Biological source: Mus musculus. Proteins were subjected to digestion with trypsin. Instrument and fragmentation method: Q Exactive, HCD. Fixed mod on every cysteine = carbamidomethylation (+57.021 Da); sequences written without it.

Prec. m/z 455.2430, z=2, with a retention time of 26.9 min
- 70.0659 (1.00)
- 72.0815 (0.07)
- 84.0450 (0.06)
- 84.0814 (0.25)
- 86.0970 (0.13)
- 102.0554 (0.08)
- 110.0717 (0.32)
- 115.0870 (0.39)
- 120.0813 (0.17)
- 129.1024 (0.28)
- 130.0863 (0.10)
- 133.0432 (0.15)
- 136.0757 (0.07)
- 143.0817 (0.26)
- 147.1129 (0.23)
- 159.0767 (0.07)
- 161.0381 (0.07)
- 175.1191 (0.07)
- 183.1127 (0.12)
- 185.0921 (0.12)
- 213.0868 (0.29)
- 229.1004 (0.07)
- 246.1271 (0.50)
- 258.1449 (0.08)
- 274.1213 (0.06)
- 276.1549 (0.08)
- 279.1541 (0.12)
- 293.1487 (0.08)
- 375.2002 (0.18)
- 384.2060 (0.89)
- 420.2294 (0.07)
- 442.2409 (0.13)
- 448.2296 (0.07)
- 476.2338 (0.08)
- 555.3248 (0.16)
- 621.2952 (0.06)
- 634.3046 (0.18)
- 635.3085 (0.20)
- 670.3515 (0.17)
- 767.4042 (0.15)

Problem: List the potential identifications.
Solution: AAPDITGHK (0.99)

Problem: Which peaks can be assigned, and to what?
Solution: imm. P at 70.07; imm. K-NH3 at 84.08; imm. L/I at 86.10; imm. H at 110.07; a(2) at 115.09; y(1)-H2O at 129.10; y(1)-NH3 at 130.09; b(2) at 143.08; y(1) at 147.11; int TG at 159.08; int PD-CO at 185.09; int PD at 213.09; y(7)-H2O 2+ at 375.20; y(7) 2+ at 384.21; y(4) at 442.24; y(5) at 555.32; int PDITGH at 621.30; y(6) at 670.35; y(7) at 767.40